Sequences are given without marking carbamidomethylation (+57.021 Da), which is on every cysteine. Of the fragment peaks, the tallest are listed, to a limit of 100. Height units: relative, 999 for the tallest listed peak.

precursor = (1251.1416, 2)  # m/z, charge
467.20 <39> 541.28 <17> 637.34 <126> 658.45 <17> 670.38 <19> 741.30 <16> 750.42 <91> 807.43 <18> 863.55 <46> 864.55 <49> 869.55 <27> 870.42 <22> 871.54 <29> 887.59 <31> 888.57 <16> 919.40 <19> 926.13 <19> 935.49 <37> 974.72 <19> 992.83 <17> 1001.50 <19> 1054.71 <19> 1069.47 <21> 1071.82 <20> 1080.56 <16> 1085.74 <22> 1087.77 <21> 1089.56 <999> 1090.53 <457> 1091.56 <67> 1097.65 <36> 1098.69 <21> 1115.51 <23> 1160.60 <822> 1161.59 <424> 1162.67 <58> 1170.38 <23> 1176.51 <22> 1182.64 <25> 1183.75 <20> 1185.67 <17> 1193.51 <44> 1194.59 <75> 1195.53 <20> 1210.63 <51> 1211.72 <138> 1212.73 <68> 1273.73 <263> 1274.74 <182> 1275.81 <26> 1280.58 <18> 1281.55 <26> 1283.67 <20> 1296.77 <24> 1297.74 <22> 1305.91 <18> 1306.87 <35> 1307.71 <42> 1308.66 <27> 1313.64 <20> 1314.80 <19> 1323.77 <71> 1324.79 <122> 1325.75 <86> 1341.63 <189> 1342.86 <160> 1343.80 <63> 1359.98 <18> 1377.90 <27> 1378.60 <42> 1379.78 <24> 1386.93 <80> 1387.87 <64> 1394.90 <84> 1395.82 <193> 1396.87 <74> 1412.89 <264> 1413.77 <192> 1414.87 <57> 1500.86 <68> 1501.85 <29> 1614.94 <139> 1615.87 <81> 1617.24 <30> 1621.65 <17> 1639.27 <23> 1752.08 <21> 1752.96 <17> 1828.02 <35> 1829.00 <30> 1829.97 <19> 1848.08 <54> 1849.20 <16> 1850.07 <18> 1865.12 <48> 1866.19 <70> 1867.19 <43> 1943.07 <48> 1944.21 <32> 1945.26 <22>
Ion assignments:
y_3	467.20
y_5	637.34
y_6	750.42
y_7	863.55
b_9-H2O	869.55
b_9	887.59
b_9 M+1	888.57
b_10	1001.50
y_9	1089.56
y_9 M+1	1090.53
b_11-H2O	1097.65
b_11-H2O M+1	1098.69
b_11	1115.51
y_10	1160.60
y_10 M+1	1161.59
b_12-H2O	1210.63
b_12-NH3	1211.72
b_12-NH3 M+1	1212.73
y_11	1273.73
y_11 M+1	1274.74
b_13-H2O	1323.77
b_13-NH3	1324.79
b_13-NH3 M+1	1325.75
b_13	1341.63
y_12	1386.93
y_12 M+1	1387.87
b_14-H2O	1394.90
b_14-NH3	1395.82
b_14-NH3 M+1	1396.87
b_14	1412.89
b_14 M+1	1413.77
y_13	1500.86
y_13 M+1	1501.85
y_14	1614.94
y_14 M+1	1615.87
b_17	1752.08
b_17 M+1	1752.96
y_16	1828.02
y_16 M+1	1829.00
b_18-NH3	1848.08
b_18-NH3 M+1	1849.20
b_18	1865.12
y_17	1943.07
y_17 M+1	1944.21
Call: GVMTAVDNVNNIIAPEIIGLCCK - very likely, 90%
Chemical formula: C106H181N29O34S3
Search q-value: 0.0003
Source protein: Enolase (eno, Q601S2)
Residues: 67-89
Order taken from the database: G1-V6, N8-V9, P15-E16, G19-L20, C21-K23

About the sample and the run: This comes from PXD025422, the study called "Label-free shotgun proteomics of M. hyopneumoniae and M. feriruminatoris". Organisms in this study: Mesomycoplasma hyopneumoniae 232 and Mycoplasma feriruminatoris. Washed cell pellets lysed in urea or SDS (FASP) buffer, reduced, alkylated, digested with Lys-C then trypsin, C18 desalted; nanoLC C18 120 min gradient on LTQ-Orbitrap Velos Pro, positive DDA top-20 CID. Sample details: strain: 232; material: cells; medium: Hayflick medium without glucose with 0.5% sodium pyruvate; time: 48 h growth. Digestion was done with trypsin. Measured on LTQ Orbitrap Velos (CID). MS2 resolution: low (0.5 m/z tolerance).